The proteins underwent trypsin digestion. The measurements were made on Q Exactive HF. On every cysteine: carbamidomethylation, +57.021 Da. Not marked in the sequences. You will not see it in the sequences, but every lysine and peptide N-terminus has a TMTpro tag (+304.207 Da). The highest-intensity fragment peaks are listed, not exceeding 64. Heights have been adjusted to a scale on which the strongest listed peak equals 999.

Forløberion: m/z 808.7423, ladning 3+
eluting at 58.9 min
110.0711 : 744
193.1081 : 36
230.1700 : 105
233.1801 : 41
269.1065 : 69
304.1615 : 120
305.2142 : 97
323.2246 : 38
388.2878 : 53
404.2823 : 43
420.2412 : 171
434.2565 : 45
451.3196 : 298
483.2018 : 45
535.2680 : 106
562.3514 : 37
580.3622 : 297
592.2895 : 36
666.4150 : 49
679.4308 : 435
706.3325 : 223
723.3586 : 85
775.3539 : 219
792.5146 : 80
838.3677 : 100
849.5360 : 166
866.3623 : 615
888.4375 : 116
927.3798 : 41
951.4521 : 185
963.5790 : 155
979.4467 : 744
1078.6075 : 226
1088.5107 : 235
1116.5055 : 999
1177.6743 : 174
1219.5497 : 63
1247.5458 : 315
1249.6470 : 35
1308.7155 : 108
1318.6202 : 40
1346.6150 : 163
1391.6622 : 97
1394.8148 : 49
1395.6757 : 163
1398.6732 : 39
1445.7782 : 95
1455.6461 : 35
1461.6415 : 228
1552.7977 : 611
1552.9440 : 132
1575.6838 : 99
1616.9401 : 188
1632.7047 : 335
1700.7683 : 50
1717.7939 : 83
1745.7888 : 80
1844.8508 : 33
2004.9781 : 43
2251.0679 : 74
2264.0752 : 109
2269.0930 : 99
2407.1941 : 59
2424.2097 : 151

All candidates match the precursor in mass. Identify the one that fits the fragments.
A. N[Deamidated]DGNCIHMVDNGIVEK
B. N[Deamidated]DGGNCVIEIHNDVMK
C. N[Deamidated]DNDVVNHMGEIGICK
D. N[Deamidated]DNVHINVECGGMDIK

The answer is A. Matched b and y ions: 25 for A, 5 for B, 5 for C and 7 for D.

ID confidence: very strong, 99%
Fragment assignments: [(451.3196, "y1 +K"), (580.3622, "y2 +E"), (679.4308, "y3 +V"), (792.5146, "y4 +I"), (849.5360, "y5 +G"), (963.5790, "y6 +N"), (1078.6075, "y7 +D"), (1177.6743, "y8 +V"), (1308.7155, "y9 +M"), (1445.7782, "y10 +H"), (2004.9781, "y15"), (420.2412, "b1 +N[Deamidated]"), (535.2680, "b2 +D"), (592.2895, "b3 +G"), (706.3325, "b4 +N"), (866.3623, "b5 +C"), (979.4467, "b6 +I"), (1116.5055, "b7 +H"), (1247.5458, "b8 +M"), (1346.6150, "b9 +V"), (1461.6415, "b10 +D"), (1575.6838, "b11 +N"), (1632.7047, "b12 +G"), (1745.7888, "b13 +I"), (1844.8508, "b14 +V"), (562.3514, "y2-H2O"), (838.3677, "a5"), (951.4521, "a6"), (1088.5107, "a7"), (1219.5497, "a8"), (1318.6202, "a9"), (1717.7939, "a13"), (2424.2097, "parent"), (269.1065, "internal-HM"), (483.2018, "internal-HMVD"), (110.0711, "H immonium"), (305.2142, "cleaved tag")]